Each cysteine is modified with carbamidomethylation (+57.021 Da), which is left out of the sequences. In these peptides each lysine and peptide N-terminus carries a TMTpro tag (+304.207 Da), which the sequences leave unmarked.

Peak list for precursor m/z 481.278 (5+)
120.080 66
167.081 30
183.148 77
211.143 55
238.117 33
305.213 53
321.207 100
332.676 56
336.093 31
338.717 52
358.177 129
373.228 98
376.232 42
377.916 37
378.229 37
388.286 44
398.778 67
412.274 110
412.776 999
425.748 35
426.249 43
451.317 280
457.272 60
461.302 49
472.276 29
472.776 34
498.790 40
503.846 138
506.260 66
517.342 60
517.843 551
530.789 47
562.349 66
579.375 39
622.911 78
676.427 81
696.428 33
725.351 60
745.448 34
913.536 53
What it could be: {"SKPIPIM[+15.9949]PAS[+79.9663]PQK": 0.99}
Mods: oxidation on M7 and phosphorylation on S10
Bond coverage: 8 of 12
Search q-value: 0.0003
Order taken from the database: S1-K2, P5-I6, P8-S10
Peaks accounted for: y1 at 451.317; y2 at 579.375; y3 at 676.427; y3++ at 338.717; y6++ at 506.260; b2++ at 412.776; b3++ at 461.302; b4++ at 517.843; b6++ at 622.911; b7++ at 696.428; y2-NH3 at 562.349; y4-H3PO4 at 745.448; y4-H3PO4++ at 373.228; y6-H3PO4 at 913.536; y6-H3PO4++ at 457.272; y7-H3PO4++ at 530.789; internal-PI-CO at 183.148; internal-PI at 211.143; internal-PAS[+79.9663] at 336.093; internal-PIM[+15.9949] at 358.177; intact tag at 305.213

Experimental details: Experimental condition: fraction: 1. Proteins were cut into peptides with trypsin. Which fragmentation method? HCD.